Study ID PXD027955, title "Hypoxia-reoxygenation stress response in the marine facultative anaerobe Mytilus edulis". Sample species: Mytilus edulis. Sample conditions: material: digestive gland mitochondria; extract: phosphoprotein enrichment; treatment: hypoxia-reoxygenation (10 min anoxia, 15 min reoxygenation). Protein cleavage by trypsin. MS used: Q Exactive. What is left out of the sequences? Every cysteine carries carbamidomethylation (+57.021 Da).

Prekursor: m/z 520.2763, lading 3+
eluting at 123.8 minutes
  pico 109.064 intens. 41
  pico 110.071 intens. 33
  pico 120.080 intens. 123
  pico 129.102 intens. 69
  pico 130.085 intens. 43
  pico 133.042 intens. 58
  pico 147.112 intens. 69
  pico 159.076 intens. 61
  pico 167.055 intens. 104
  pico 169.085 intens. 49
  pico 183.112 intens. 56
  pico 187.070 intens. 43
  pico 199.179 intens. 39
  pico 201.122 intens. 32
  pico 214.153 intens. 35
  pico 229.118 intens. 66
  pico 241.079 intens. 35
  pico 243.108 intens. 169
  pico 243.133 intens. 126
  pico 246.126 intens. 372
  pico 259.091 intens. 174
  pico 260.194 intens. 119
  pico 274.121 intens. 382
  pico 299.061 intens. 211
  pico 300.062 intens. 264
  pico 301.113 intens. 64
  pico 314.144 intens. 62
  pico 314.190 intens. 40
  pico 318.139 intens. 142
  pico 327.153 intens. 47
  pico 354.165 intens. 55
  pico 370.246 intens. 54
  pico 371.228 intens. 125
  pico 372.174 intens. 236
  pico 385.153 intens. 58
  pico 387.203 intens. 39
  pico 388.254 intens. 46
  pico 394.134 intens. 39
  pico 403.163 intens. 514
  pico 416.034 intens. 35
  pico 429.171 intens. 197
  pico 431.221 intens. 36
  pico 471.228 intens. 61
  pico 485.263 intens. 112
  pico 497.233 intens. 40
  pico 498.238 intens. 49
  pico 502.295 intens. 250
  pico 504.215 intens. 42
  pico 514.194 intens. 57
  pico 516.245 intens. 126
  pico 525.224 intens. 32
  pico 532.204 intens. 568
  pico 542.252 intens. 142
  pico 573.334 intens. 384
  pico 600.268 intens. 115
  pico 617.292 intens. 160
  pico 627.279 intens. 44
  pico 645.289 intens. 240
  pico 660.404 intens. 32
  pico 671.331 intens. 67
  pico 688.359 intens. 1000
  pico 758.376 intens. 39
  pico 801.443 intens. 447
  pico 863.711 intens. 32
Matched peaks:
ion	m/z
y1	147.112
y2	260.194
y3	388.254
y4	502.295
y5	573.334
y6	688.359
y7	801.443
b2	274.121
b3	403.163
b4	532.204
b5	645.289
b6	758.376
y1-18	129.102
y1-17	130.085
y3-18	370.246
y3-17	371.228
y6-17	671.331
b3-18	385.153
b4-18	514.194
b5-18	627.279
a1	133.042
a2	246.126
a5	617.292
internal DA-28	159.076
internal DA	187.070
internal LD-28	201.122
internal LD	229.118
internal EE-18	241.079
internal NQ	243.108
internal LE	243.133
internal EE	259.091
internal DAN	301.113
internal ANQ	314.144
internal LEE-18	354.165
internal LEE	372.174
internal DANQ	429.171
ID: CLEELLLDANQLK
Chance of being right: 99%
Other contenders: none
Modifications: only the fixed ones
Formula: C67H115N17O23S
Theoretical neutral mass: 1557.8072 Da
Backbone bonds with an ion: 11 of 12
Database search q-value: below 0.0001
Source protein: SCRIB (MEDL_7236, A0A8S3QBG6)
Location: 38-50
Precursor neutral mass: 1557.807 Da